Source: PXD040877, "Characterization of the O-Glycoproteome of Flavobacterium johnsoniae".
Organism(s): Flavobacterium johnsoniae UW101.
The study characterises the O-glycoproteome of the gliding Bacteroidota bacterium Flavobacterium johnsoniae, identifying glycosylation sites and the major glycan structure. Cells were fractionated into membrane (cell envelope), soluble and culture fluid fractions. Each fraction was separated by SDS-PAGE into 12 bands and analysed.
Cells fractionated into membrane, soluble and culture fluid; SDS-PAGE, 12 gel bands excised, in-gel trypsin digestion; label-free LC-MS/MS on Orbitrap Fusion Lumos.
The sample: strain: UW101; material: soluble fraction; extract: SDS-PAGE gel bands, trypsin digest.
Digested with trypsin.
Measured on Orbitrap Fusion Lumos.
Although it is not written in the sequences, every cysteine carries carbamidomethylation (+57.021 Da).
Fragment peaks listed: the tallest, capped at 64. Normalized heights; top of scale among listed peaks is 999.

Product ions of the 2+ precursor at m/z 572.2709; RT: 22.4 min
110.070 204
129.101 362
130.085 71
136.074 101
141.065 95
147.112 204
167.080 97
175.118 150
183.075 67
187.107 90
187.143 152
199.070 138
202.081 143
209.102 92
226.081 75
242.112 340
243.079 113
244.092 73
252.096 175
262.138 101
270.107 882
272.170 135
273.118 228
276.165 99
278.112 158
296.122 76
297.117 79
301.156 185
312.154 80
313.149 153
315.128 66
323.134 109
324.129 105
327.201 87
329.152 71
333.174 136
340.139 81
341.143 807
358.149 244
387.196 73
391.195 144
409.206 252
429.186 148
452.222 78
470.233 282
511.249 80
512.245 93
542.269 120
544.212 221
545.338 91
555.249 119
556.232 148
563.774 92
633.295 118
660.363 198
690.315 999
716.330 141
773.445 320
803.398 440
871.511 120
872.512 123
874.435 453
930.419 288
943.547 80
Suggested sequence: [Delta:H(2)C(2)]-ENAIGYHADK (90%)
Calculated monoisotopic mass: 1142.5356 Da
Matched intensity: 56%
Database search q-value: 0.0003
Protein match: peptide-methionine (R)-S-oxide reductase (Fjoh_2552, A5FGT7)
Protein's organism: Flavobacterium johnsoniae
Precursor neutral mass: 1142.527 Da
Interpreted peaks:
110.07 → Imm-H
129.10 → y_1-H2O
130.09 → y_1-NH3
136.07 → Imm-Y
147.11 → y_1
209.10 → internal HA
242.11 → a_2
252.10 → b_2-H2O
262.14 → y_2
270.11 → b_2
313.15 → a_3
323.13 → b_3-H2O
324.13 → internal HAD
333.17 → y_3
341.14 → b_3
358.15 → internal GYH
429.19 → internal GYHA
452.22 → y_4-H2O
470.23 → y_4
511.25 → b_5
633.30 → y_5
690.32 → y_6
803.40 → y_7
874.44 → y_8